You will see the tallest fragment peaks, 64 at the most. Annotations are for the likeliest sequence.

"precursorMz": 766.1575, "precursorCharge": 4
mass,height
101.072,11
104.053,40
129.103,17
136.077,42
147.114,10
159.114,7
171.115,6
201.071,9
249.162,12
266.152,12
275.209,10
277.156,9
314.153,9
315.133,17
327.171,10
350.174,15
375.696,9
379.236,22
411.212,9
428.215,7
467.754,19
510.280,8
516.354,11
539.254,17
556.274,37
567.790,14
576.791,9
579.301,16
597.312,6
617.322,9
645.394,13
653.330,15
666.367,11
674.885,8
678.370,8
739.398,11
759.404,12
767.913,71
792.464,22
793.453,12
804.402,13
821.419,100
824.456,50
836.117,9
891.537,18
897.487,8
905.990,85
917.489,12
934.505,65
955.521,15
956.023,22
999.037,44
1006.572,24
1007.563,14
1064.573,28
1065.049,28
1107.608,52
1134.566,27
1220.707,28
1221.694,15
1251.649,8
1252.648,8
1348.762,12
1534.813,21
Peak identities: imm(Q) at 101.072; imm(M) at 104.053; y1-H2O+ at 129.103; imm(Y) at 136.077; y1+ at 147.114; b2+ at 171.115; internal-YL-CO at 249.162; internal-APP at 266.152; y2+ at 275.209; internal-YL at 277.156; internal-ANE at 315.133; internal-SVY at 350.174; internal-PPAI at 379.236; internal-LGEQ at 428.215; internal-PPAIM at 510.280; y4+ at 516.354; b6-NH3+ at 539.254; b6+ at 556.274; internal-PPAIMS at 597.312; y5+ at 645.394; b7+ at 653.330; y17+++ at 666.367; y11++ at 674.885; y12++ at 739.398; y13-NH3++ at 759.404; y13++ at 767.913; y6+ at 792.464; b9-NH3+ at 804.402; b9+ at 821.419; y14++ at 824.456; y22+++ at 836.117; y7+ at 891.537; y15-NH3++ at 897.487; y15++ at 905.990; b10-NH3+ at 917.489; b10+ at 934.505; y16++ at 955.521; y16++ isotope at 956.023; y17++ at 999.037; y8+ at 1006.572; y18++ at 1064.573; y9+ at 1107.608; b12-H2O+ at 1134.566; y10+ at 1220.707; b13+ at 1251.649; b13+ isotope at 1252.648; y11+ at 1348.762; y13+ at 1534.813
Proposed sequence: LGANEAPPAIMSVYLGEQLTDVFEQIKK - near certain, 99%
Modifications: none | Chemical formula: C138H221N33O43S | Calculated mass: 3060.5842 Da | Intensity explained: 85% | Bonds covered: 21 of 27 | Protein: Glutamine synthetase type III (C3Y92_15645, A0A4P6HNE3) | Order not fixed by the main ion series: L1-G2, A3-A6, P8-A9, Q25-I26

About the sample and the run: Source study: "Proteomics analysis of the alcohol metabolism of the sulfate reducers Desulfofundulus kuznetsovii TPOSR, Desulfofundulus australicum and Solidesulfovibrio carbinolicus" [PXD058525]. Sample details: material: cells; genotype: wild type; treatment: electron donor: methanol; dose: 20 mM; medium: sulfate basal medium with cobalt and vitamin B12; time: mid-exponential phase. Enzyme: trypsin. These are HCD spectra acquired on Orbitrap Exploris 480.